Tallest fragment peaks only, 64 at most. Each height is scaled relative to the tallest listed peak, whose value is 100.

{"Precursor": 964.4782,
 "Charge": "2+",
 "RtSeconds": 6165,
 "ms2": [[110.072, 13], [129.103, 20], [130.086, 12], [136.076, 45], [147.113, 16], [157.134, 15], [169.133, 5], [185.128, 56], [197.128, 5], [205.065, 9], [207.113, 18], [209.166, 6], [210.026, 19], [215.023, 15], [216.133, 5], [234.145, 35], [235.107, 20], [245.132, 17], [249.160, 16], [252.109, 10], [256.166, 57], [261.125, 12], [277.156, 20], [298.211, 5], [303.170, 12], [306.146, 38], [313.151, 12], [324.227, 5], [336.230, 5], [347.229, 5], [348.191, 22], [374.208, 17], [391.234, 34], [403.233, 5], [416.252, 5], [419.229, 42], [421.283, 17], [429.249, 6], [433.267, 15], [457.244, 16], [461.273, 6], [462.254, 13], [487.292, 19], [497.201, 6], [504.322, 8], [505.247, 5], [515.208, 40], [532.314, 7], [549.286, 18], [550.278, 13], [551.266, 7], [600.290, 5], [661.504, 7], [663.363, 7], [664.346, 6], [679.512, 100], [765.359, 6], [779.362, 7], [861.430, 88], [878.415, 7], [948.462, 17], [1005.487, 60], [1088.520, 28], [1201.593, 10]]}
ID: LAAYLMLM[+15.9949]GSPSQSDISK
Probability: 80%
Competing matches: LAAYLM[+15.9949]LMGSPSQSDISK (confidence 20%)
The peaks do not settle the modification site.
Neutral mass: 1926.942 Da
Explained peaks (best match):
  147.113 y1
  234.145 y2
  347.229 y3
  462.254 y4
  549.286 y5
  861.430 y8
  948.462 y9
  1005.487 y10
  185.128 b2
  256.166 b3
  419.229 b4
  532.314 b5
  129.103 y1-H2O
  130.086 y1-NH3
  216.133 y2-H2O
  1088.520 y11-CH4SO
  157.134 a2
  391.234 a4
  504.322 a5
  205.065 int(M[+15.9949]G)
  207.113 int(AY-CO)
  235.107 int(AY)
  245.132 int(LM)
  249.160 int(YL-CO)
  261.125 int(LM[+15.9949])
  277.156 int(YL)
  306.146 int(AAY)
  313.151 int(PSQ)
  348.191 int(AYL)
  505.247 int(LMLM[+15.9949])
  515.208 int(PSQSD)
  136.076 imm. Y

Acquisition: Peptides were produced with trypsin as the protease. Instrument used: Q Exactive HF.